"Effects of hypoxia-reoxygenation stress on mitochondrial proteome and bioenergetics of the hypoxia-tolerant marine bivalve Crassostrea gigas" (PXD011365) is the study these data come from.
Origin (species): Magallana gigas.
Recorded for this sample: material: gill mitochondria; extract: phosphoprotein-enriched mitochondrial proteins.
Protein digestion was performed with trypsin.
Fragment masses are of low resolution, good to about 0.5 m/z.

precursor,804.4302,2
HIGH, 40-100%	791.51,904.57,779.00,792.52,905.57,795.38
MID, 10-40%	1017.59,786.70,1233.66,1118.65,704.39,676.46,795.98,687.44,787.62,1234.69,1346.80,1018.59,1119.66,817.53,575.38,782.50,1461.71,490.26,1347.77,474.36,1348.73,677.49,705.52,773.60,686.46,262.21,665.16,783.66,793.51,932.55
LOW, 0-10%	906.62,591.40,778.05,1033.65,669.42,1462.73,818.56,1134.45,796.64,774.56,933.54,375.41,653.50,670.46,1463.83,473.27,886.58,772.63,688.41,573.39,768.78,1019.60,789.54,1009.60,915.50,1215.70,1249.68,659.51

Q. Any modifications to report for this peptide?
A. No modification to report.

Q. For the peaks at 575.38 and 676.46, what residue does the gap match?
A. Peak-to-peak difference 101.08; matches threonine (T), residue mass 101.05.

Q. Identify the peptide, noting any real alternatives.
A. FNLDTLLDTTDVIK
ID confidence: 99%
Other candidates: none close

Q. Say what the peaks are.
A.
- b2, 262.21
- b3, 375.41
- b4-NH3, 473.27
- y4, 474.36
- b4, 490.26
- b5-H2O, 573.39
- y5, 575.38
- b5, 591.40
- y6-NH3, 659.51
- y6, 676.46
- y6 13C, 677.49
- b6-H2O, 686.46
- b6-NH3, 687.44
- b6-NH3 13C, 688.41
- b6, 704.39
- b6 13C, 705.52
- a7, 789.54
- y7, 791.51
- y7 13C, 792.52
- p-H2O 2+, 795.38
- b7, 817.53
- b7 13C, 818.56
- y8-H2O, 886.58
- y8, 904.57
- y8 13C, 905.57
- b8-NH3, 915.50
- b8, 932.55
- b8 13C, 933.54
- y9, 1017.59
- y9 13C, 1018.59
- b9, 1033.65
- y10, 1118.65
- y10 13C, 1119.66
- b10, 1134.45
- y11-H2O, 1215.70
- y11, 1233.66
- y11 13C, 1234.69
- b11, 1249.68
- y12, 1346.80
- y12 13C, 1347.77
- b12, 1348.73
- b13, 1461.71
- b13 13C, 1462.73

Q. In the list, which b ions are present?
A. b2, b3, b4, b5, b6, b7, b8, b9, b10, b11, b12 and b13.

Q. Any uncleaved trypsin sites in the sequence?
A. No missed sites.

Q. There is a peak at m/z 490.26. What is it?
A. At m/z 490.26: b4, corresponding to the first 4 residues (FNLD), charge 1+.